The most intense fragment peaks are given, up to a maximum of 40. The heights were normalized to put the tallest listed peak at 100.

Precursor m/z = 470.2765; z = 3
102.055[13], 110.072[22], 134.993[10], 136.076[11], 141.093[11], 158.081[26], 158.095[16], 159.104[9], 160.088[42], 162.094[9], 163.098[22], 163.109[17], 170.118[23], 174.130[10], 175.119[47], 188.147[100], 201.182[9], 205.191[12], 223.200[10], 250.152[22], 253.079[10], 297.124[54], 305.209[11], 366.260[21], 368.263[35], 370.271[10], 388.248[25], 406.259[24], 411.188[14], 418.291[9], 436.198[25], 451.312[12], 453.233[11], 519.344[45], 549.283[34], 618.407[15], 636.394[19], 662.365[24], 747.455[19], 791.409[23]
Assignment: [+304.2054]-TLVEILC[+57.0215]TR, 99%
Modified residues: an iTRAQ 8-plex tag on the N-terminus and carbamidomethylation on C7 | Formula: C54[13C]7H109N16[15N]O18S | Intensity explained: 32% | Backbone bonds with an ion: 7 of 8 | Order taken from the database: C7-T8
Matched peaks:
102.055  imm. E
158.095  y1-NH3
175.119  y1
406.259  b1
436.198  y3
519.344  b2
549.283  y4
618.407  b3
662.365  y5
747.455  b4
791.409  y6

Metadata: The sample comes from Penaeus vannamei. Experimental condition: material: hepatopancreas; treatment: white spot syndrome virus infection; time: 12 h post infection. The proteins underwent trypsin digestion. Acquisition was done on Q Exactive HF.